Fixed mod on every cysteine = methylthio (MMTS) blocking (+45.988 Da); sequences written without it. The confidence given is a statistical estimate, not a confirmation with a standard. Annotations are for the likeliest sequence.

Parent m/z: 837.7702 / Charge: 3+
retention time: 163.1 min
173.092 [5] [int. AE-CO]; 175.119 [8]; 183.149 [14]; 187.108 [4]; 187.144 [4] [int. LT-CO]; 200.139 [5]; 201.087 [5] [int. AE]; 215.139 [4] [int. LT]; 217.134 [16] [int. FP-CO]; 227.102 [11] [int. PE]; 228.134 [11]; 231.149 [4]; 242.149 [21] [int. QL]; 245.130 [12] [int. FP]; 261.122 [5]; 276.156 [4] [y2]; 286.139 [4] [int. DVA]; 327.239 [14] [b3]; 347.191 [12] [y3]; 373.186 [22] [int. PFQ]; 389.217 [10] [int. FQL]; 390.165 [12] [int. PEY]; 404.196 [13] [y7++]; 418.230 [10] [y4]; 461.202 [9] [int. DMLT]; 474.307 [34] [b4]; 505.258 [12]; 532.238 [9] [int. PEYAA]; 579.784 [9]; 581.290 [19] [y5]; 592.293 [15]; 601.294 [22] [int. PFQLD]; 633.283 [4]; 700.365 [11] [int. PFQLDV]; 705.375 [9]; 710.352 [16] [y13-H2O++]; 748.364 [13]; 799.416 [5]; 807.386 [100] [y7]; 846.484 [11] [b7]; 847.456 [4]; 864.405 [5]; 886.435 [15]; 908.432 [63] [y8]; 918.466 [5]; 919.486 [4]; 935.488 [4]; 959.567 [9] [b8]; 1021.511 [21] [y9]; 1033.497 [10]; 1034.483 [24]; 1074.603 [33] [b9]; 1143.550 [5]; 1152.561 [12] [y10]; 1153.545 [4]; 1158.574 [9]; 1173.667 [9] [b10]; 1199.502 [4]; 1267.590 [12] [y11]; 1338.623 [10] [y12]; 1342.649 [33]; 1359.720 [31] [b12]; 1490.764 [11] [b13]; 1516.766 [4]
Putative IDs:
#1 KVVFPFQLDVADMLTPEYAAEK (very high)
Modified residues: none
Molecular formula: C117H179N25O34S
Bonds covered: 15 of 21
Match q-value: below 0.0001
Source protein: Ubiquitin carboxyl-terminal hydrolase 6 (UBP6, P43593)
Position in protein: 332-353
Taxon: Saccharomyces cerevisiae
Precursor neutral mass: 2510.289 Da
Stretches of unproven order: K1-V3, P5-Q7, P16-E17, E21-K22

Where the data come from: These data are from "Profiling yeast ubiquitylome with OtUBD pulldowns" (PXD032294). The sample was sourced from Saccharomyces cerevisiae. Digest: trypsin. Note that the instrument was Q Exactive.